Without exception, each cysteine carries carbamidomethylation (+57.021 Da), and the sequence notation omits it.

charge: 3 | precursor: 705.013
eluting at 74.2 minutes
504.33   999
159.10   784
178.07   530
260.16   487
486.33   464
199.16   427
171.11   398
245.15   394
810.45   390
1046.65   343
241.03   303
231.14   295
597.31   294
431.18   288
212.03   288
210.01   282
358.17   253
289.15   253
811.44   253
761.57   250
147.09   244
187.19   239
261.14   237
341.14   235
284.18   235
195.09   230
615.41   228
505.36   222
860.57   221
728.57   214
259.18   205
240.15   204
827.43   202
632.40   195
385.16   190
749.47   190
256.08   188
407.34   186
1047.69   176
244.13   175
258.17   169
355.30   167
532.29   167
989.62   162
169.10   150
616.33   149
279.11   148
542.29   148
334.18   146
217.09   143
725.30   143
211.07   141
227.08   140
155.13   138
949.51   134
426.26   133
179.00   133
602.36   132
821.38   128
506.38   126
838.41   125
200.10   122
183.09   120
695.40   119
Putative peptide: TPWFYDQEGEVEKPFLK - firm
Modifications: none | Elemental formula: C101H141N21O29 | Intensity explained: 44% | Bonds covered: 14 of 16 | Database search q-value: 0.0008
Labelled peaks: 147.09 y1, 159.10 immonium W, 171.11 a2, 199.16 b2, 260.16 y2, 385.16 b3, 407.34 y3, 486.33 y4-H2O, 504.33 y4, 505.36 y4 isotope, 532.29 b4, 615.41 y5-NH3, 632.40 y5, 695.40 b5, 761.57 y6, 810.45 b6, 811.44 b6 isotope, 860.57 y7, 989.62 y8, 1046.65 y9, 1047.69 y9 isotope

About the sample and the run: Enzyme used for proteolysis: trypsin. Fragmentation = HCD. Fragment tolerance: 0.5 m/z.